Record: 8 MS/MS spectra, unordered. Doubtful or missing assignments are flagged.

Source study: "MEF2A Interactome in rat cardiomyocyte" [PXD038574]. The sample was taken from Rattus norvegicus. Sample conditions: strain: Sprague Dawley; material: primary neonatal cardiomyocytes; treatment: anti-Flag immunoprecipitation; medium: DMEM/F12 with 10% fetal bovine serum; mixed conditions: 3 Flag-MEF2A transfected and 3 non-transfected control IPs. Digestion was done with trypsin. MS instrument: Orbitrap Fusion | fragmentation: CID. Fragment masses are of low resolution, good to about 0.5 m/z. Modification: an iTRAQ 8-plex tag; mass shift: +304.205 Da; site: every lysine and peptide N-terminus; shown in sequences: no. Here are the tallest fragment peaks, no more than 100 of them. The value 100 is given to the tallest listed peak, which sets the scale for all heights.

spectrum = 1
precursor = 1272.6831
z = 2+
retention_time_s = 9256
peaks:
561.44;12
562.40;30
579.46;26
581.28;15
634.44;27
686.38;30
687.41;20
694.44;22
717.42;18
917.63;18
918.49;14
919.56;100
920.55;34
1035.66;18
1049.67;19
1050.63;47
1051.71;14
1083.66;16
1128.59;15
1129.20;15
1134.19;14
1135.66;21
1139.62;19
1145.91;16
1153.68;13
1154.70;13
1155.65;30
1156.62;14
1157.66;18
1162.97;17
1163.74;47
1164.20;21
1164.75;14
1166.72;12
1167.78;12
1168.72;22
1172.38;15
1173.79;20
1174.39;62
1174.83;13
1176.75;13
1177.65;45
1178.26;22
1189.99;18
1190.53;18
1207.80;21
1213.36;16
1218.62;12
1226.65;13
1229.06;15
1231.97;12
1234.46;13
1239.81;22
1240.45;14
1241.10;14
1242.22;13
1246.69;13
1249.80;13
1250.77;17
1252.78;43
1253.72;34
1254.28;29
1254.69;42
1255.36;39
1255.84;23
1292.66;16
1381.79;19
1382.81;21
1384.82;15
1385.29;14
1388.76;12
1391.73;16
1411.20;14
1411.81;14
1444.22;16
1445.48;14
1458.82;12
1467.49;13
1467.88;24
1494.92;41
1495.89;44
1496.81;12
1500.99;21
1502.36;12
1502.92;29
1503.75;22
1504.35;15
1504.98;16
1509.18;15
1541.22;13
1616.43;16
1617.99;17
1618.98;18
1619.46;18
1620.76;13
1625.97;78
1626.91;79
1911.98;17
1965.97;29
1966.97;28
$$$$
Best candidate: TIDWVSFVEIMPQN(deam)QK, moderate
Interpreted peaks: 579.46 y2; 694.44 y3; 1050.63 y6; 1163.74 y7; 1292.66 y8; 1391.73 y9; 1625.97 y11; 634.44 b3; 1153.68 b7; 1252.78 b8; 1381.79 b9; 1494.92 b10; 1965.97 b14; 561.44 y2-H2O; 562.40 y2-NH3; 1135.66 b7-H2O; 919.56 y5 or b5; 1051.71 y6 isotope; 1253.72 b8 isotope; 1495.89 b10 isotope; 1626.91 y11 isotope; 1966.97 b14 isotope

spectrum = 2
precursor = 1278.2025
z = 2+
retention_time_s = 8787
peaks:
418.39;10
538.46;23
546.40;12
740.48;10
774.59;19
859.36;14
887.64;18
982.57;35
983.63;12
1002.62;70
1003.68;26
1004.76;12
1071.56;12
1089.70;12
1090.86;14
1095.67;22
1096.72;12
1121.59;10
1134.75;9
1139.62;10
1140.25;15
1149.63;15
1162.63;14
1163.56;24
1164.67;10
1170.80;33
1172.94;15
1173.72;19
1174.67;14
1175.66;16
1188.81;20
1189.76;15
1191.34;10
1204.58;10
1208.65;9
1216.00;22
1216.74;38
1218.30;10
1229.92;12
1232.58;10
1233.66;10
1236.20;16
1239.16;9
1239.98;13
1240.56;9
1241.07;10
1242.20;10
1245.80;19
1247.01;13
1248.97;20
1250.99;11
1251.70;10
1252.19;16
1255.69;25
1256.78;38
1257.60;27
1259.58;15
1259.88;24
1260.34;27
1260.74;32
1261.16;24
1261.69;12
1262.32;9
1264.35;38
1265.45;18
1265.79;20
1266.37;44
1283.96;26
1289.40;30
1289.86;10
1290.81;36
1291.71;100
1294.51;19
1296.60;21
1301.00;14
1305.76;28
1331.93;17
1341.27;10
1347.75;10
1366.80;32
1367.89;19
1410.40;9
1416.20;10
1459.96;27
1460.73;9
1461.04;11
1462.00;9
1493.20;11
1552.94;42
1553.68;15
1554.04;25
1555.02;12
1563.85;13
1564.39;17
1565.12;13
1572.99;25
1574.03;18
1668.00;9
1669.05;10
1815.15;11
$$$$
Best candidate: LQVELDSVTGLLNQSDSK with an M+1 precursor, high
Interpreted peaks: 538.46 y2; 740.48 y4; 982.57 y6; 1095.67 y7; 1208.65 y8; 1265.79 y9; 1366.80 y10; 1552.94 y12; 1668.00 y13; 418.39 b1; 546.40 b2; 774.59 b4; 887.64 b5; 1002.62 b6; 1089.70 b7; 1188.81 b8; 1289.86 b9; 1459.96 b11; 1572.99 b12; 1815.15 b14; 1071.56 b7-H2O; 1170.80 b8-H2O; 1669.05 b13-H2O; 983.63 y6 isotope; 1003.68 b6 isotope; 1096.72 y7 isotope; 1189.76 b8 isotope; 1367.89 y10 isotope; 1574.03 b12 isotope

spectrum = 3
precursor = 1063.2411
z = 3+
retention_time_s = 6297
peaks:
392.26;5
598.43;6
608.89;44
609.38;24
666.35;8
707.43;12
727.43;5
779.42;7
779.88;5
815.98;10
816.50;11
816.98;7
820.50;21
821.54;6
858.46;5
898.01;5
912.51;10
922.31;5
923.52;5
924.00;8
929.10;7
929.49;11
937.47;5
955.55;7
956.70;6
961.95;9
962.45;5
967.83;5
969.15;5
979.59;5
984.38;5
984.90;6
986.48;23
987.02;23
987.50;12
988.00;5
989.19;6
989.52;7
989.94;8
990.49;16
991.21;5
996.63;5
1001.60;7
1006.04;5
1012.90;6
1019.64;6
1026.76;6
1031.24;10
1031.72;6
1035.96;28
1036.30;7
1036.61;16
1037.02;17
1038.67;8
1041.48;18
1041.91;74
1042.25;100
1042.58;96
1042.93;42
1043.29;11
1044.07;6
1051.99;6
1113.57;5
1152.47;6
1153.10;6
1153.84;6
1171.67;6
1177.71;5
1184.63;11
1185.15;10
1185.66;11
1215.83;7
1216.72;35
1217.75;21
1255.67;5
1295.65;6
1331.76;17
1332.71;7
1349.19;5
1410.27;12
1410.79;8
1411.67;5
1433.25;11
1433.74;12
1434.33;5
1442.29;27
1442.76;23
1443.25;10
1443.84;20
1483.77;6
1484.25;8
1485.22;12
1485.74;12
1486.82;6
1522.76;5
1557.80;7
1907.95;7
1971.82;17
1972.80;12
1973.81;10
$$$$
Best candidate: SVSELPIM(ox)HQDWLN(deam)GKEFK, very high
Interpreted peaks: 598.43 y2; 727.43 y3; 1216.72 y5; 608.89 y5^2; 1331.76 y6; 666.35 y6^2; 815.98 y8^2; 937.47 y10^2; 1184.63 y14^2; 1349.19 y17^2; 392.26 b1; 707.43 b4; 820.50 b5; 1177.71 b8; 1442.76 b10; 1557.80 b11; 779.42 b11^2; 1971.82 b14; 986.48 b14^2; 1295.65 b17^2; 821.54 b5 isotope; 1217.75 y5 isotope; 1332.71 y6 isotope; 1972.80 b14 isotope

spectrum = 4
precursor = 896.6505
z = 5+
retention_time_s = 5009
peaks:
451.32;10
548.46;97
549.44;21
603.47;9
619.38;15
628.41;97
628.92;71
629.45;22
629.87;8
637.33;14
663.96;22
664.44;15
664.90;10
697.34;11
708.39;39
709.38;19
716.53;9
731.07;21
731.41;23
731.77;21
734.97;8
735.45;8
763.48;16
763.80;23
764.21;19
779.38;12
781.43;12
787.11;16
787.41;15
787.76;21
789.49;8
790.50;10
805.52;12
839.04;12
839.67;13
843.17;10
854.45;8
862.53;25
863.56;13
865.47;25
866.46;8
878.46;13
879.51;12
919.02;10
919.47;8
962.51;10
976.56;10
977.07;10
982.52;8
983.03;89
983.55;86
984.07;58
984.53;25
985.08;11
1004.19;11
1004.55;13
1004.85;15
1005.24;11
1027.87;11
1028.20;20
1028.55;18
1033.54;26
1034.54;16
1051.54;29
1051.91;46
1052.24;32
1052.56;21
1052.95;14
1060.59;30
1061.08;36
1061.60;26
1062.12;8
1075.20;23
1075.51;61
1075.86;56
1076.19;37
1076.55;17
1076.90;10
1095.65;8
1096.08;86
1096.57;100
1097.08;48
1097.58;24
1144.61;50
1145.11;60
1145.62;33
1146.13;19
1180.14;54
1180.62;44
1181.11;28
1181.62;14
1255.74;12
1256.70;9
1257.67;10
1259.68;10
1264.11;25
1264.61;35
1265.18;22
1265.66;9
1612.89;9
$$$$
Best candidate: AEPEKSEGAAEEQ(deam)PEPAPAPEQEAAAPGPAAGGEAPK, low; AEPEKSEGAAEEQPEPAPAPEQ(deam)EAAAPGPAAGGEAPK, very low; AEPEKSEGAAEEQPEPAPAPEQEAAAPGPAAGGEAPK with an M+1 precursor, very low
Interpreted peaks for the first candidate: 451.32 y1; 548.46 y2; 619.38 y3; 805.52 y5; 862.53 y6; 1004.55 y8; 1255.74 y11; 628.41 y11^2; 976.56 y18^2; 1060.59 y20^2; 1096.08 y21^2; 1144.61 y22^2; 1257.67 y24^2; 731.41 b4; 983.55 b13^2; 1180.62 b17^2; 1264.61 b19^2; 1612.89 b26^2; 549.44 y2 isotope; 863.56 y6 isotope; 1256.70 y11 isotope

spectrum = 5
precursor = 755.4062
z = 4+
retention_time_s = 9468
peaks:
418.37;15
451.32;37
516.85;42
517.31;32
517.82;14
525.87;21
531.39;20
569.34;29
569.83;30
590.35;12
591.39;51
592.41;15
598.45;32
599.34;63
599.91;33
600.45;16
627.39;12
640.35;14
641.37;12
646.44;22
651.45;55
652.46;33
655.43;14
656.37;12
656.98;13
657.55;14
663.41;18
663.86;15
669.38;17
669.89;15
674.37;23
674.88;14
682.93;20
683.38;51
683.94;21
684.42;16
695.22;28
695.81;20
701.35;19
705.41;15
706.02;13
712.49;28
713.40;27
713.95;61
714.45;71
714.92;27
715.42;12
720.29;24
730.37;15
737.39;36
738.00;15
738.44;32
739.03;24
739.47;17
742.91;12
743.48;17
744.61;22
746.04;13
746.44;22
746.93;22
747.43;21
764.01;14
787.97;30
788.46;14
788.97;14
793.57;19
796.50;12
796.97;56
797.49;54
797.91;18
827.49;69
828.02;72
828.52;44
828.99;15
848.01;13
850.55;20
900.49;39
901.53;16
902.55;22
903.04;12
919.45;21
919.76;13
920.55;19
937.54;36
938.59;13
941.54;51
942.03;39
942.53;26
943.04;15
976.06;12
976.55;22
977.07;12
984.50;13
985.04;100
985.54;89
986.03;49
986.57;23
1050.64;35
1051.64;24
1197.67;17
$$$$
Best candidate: LLDFGSLSNLQVTQ(deam)PTVGMNFK, very low; LLDFGSLSN(deam)LQVTQPTVGMNFK, very low; LLDFGSLSNLQVTQPTVGMNFK with an M+1 precursor, very low; LLDFGSLSNLQ(deam)VTQPTVGMNFK, very low
Interpreted peaks for the first candidate: 451.32 y1; 598.45 y2; 712.49 y3; 900.49 y5; 1197.67 y8; 599.34 y8^2; 714.45 y10^2; 764.01 y11^2; 828.02 y12^2; 941.54 y14^2; 985.04 y15^2; 418.37 b1; 531.39 b2; 646.44 b3; 793.57 b4; 850.55 b5; 937.54 b6; 1050.64 b7; 746.93 b11^2; 796.50 b12^2; 901.53 y5 isotope; 938.59 b6 isotope; 1051.64 b7 isotope

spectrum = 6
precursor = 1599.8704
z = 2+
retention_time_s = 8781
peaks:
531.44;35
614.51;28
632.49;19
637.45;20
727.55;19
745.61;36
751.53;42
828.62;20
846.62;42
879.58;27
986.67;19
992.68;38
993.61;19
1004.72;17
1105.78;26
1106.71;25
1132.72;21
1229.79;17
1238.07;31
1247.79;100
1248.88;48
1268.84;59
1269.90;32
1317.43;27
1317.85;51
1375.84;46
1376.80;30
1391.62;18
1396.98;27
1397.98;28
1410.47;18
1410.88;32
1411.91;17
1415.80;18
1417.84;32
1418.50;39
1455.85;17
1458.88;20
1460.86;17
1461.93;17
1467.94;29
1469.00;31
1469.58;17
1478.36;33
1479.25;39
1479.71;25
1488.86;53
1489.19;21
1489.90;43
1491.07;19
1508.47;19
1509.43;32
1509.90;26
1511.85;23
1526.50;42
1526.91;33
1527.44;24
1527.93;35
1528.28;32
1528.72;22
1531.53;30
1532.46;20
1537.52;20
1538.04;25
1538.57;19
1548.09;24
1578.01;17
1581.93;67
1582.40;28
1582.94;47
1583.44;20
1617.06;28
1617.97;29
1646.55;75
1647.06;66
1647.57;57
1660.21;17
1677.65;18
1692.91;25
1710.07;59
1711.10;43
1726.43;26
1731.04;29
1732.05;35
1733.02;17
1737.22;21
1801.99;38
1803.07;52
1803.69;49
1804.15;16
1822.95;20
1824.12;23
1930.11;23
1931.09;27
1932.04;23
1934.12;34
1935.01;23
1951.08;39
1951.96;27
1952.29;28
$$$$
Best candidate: IITITGTQDQIQNAQYLLQNSVK with an M+1 precursor, low; IITITGTQDQIQ(deam)NAQYLLQNSVK, very low; IITITGTQDQ(deam)IQNAQYLLQNSVK, very low; IITITGTQDQIQNAQ(deam)YLLQNSVK, very low
Interpreted peaks for the first candidate: 637.45 y3; 751.53 y4; 879.58 y5; 992.68 y6; 1105.78 y7; 1268.84 y8; 1396.98 y9; 1467.94 y10; 1581.93 y11; 1710.07 y12; 1822.95 y13; 1951.08 y14; 531.44 b2; 632.49 b3; 745.61 b4; 846.62 b5; 1004.72 b7; 1132.72 b8; 1247.79 b9; 1375.84 b10; 1488.86 b11; 1617.06 b12; 1731.04 b13; 1801.99 b14; 1930.11 b15; 614.51 b3-H2O; 727.55 b4-H2O; 828.62 b5-H2O; 986.67 b7-H2O; 1229.79 b9-H2O; 993.61 y6 isotope; 1248.88 b9 isotope; 1269.90 y8 isotope; 1376.80 b10 isotope; 1397.98 y9 isotope; 1469.00 y10 isotope; 1617.97 b12 isotope; 1711.10 y12 isotope; 1732.05 b13 isotope; 1803.07 b14 isotope; 1824.12 y13 isotope; 1931.09 b15 isotope; 1951.96 y14 isotope

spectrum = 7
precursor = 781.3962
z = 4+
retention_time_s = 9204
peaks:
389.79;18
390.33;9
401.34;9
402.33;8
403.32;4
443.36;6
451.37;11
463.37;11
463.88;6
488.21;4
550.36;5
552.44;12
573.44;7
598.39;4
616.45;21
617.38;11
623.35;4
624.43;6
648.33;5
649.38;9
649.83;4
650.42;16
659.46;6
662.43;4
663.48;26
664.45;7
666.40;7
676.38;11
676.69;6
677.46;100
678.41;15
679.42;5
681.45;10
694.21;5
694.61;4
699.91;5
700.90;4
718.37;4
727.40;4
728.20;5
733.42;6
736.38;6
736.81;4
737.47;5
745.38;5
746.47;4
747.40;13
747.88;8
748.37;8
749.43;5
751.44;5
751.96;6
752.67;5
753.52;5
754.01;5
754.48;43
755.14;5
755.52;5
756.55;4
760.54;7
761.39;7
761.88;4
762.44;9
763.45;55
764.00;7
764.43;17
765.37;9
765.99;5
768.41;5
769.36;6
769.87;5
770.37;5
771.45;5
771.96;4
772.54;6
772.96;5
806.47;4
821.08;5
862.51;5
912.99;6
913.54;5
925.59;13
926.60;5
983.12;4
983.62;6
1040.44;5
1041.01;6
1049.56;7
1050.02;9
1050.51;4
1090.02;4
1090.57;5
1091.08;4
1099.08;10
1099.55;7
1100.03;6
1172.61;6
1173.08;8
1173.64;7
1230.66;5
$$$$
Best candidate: NMIPFDQM(ox)TIDDLNEVFPETK with an M+1 precursor, moderate; NMIPFDQM(ox)TIDDLN(deam)EVFPETK, very low; NM(ox)IPFDQMTIDDLN(deam)EVFPETK, very low
Interpreted peaks for the first candidate: 451.37 y1; 552.44 y2; 681.45 y3; 389.79 y4^2; 925.59 y5; 463.37 y5^2; 912.99 y13^2; 550.36 b2; 663.48 b3; 649.38 b8^2; 747.40 b10-H2O^2; 1099.08 b16^2 or y16-H2O^2; 926.60 y5 isotope

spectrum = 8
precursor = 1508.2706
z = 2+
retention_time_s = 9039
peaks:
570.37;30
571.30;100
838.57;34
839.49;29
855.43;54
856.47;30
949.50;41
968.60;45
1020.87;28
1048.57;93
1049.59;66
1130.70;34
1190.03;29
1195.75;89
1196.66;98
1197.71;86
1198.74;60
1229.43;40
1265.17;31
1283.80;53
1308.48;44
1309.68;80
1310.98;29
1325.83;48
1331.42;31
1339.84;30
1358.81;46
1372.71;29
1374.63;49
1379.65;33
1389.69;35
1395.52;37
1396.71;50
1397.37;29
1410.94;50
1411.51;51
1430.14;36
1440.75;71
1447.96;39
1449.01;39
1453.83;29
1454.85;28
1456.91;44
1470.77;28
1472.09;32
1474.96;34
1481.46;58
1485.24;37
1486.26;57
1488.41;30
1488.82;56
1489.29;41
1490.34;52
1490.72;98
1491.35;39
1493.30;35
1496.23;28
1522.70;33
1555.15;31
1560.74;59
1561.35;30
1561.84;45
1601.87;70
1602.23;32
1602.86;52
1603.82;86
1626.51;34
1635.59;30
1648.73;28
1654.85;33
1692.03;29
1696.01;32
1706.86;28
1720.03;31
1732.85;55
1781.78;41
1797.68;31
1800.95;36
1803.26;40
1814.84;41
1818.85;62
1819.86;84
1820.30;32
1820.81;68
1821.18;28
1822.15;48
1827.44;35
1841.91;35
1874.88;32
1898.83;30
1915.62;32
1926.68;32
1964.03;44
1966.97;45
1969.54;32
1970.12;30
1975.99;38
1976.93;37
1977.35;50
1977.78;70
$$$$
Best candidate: LEGGSSNVFSMFEQTQIQEFK with an M+1 precursor, moderate; LEGGSSN(deam)VFSMFEQTQIQEFK, very low
Interpreted peaks for the first candidate: 855.43 y4; 968.60 y5; 1197.71 y7; 1325.83 y8; 1601.87 y10; 1732.85 y11; 1819.86 y12; 1966.97 y13; 949.50 b7; 1048.57 b8; 1195.75 b9; 1560.74 b12; 856.47 y4 isotope; 1049.59 b8 isotope; 1198.74 y7 isotope